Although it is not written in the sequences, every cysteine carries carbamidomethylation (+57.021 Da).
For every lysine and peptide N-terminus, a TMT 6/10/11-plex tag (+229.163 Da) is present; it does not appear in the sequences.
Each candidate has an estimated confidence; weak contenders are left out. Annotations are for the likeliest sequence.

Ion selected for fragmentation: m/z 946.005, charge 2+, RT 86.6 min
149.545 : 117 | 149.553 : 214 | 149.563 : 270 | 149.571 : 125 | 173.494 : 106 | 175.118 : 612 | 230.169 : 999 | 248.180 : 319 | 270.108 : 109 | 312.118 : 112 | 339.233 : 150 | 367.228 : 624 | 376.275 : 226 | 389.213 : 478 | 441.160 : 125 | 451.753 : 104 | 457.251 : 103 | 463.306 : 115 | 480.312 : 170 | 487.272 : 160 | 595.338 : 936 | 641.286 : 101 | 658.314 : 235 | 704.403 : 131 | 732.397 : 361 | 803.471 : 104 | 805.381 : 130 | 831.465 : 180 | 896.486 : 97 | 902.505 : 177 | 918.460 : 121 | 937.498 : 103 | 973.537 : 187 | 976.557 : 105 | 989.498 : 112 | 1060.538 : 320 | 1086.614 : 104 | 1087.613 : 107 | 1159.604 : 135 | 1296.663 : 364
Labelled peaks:
| m/z | ion |
|---|---|
| 175.12 | y1 |
| 230.17 | tag ion |
| 270.11 | int(PGD) |
| 339.23 | a1 |
| 367.23 | b1 |
| 389.21 | y3 |
| 480.31 | b2 |
| 487.27 | b7(2+) |
| 595.34 | b3 |
| 641.29 | y6-NH3 |
| 658.31 | y6 |
| 704.40 | a4 |
| 732.40 | b4 |
| 803.47 | a5 |
| 805.38 | y7 |
| 831.47 | b5 |
| 902.51 | b6 |
| 918.46 | y8 |
| 973.54 | b7 |
| 989.50 | y9 |
| 1060.54 | y10 |
| 1086.61 | b8 |
| 1087.61 | b8 iso1 |
| 1159.60 | y11 |
| 1296.66 | y12 |
Proposed peptide: HLDHVAALFPGDVDR [near certain]
PTMs: only the fixed ones
Theoretical neutral mass: 1889.9951 Da
Matched intensity: 76%
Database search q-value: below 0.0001
Stretches of unproven order: P10-D12, V13-D14

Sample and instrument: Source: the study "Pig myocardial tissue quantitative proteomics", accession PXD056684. The sample material stems from Sus scrofa domesticus. The study asks how low cumulative doses of doxorubicin affect the myocardium of pigs with pre-existing left ventricular pressure overload from aortic banding. Sixteen pigs were split into control, doxorubicin, banding and banding plus doxorubicin groups, and the heart tissue was analysed by TMT10plex quantitative proteomics, with groups mixed within each multiplex run. The sample: strain: Large White; material: myocardial tissue. Proteins were digested with trypsin. Peptides were fragmented with HCD and the spectra were recorded on Orbitrap Fusion.